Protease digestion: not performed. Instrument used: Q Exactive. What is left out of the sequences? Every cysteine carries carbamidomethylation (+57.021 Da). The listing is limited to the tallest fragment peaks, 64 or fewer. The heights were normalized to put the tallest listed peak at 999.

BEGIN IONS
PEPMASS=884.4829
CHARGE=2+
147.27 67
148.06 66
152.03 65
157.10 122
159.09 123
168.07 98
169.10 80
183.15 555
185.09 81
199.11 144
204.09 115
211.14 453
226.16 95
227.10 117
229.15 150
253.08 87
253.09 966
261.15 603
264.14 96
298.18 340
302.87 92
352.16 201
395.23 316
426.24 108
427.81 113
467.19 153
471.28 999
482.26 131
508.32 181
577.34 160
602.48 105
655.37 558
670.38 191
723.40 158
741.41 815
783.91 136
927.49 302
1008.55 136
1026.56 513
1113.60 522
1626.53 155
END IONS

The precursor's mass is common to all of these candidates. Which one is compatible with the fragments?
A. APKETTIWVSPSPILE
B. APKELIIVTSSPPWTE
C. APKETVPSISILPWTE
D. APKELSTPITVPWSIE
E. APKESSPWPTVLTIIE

A, i.e. APKETTIWVSPSPILE. Ion types: b and y; matched: 10 for A, 3 for B, 4 for C, 4 for D and 4 for E.

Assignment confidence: 99%
Peak labels: 148.06 is y(1)+ +E, 261.15 is y(2)+ +L, 471.28 is y(4)+ +PI, 655.37 is y(6)+ +PS, 169.10 is b(2)+ +AP, 426.24 is b(4)+ +KE, 741.41 is b(7)+ +TTI, 927.49 is b(8)+ +W, 1026.56 is b(9)+ +V, 1113.60 is b(10)+ +S, 723.40 is b(7)-H2O+, 1008.55 is b(9)-H2O+, 157.10 is internal SP-CO, 183.15 is internal PI-CO, 185.09 is internal SP, 211.14 is internal PI, 226.16 is internal PK, 298.18 is internal SPI, 395.23 is internal PSPI, 508.32 is internal PSPIL, 670.38 is internal PKETTI, 159.09 is imm(W)